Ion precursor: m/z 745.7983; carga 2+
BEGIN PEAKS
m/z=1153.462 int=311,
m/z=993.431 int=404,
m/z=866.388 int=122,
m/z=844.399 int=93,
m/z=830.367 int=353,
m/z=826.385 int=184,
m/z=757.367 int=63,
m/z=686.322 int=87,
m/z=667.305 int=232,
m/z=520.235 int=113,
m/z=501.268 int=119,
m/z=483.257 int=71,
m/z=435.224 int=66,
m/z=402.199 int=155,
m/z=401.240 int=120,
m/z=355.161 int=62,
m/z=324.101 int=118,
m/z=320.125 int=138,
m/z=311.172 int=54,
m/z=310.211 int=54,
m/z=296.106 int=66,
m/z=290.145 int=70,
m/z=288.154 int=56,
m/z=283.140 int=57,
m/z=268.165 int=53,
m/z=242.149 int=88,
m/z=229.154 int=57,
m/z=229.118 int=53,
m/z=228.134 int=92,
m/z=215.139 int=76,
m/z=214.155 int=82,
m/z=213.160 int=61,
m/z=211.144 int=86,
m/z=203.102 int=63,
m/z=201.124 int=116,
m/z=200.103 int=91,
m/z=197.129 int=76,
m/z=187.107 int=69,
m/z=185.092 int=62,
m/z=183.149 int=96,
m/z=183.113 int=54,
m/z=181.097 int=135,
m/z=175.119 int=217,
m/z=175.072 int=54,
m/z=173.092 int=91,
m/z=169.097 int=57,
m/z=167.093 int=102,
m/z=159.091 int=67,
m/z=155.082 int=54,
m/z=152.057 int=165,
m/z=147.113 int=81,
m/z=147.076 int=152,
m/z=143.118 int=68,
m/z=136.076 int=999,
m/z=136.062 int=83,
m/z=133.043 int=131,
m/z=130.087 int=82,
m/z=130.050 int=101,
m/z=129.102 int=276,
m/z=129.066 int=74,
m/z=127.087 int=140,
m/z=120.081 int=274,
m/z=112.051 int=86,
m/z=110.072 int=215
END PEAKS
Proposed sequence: SSYC(cam)YYFTEDR (0.99)
Molecular formula: C66H87N15O23S; Precursor mass error: +0.0 ppm; Matched intensity: 45%; From protein: Lithostathine-1 (Reg1, P43137); Position in protein: 43-53; Protein's organism: Mus musculus; Residues the ladder does not order: T8-E9
Peak annotations: 175.119: y1, 290.145: y2, 520.235: y4, 667.305: y5, 830.367: y6, 993.431: y7, 1153.462: y8, 175.072: b2, 320.125: b3-H2O, 147.076: a2, 296.106: int(YC(cam)-CO), 324.101: int(YC(cam)), 120.081: imm F, 133.043: imm C(cam), 136.076: imm Y

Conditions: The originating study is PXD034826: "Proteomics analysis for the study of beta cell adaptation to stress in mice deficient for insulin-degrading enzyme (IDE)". Organism: Mus musculus. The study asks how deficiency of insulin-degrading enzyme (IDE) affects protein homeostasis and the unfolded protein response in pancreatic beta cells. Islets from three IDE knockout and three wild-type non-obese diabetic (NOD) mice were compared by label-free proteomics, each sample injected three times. Sample details: strain: NOD; material: pancreatic islets. Peptides were generated by digestion with trypsin. Data acquired on timsTOF. Multiply charged fragments may be listed at their singly charged m/z, since the data were charge-deconvoluted.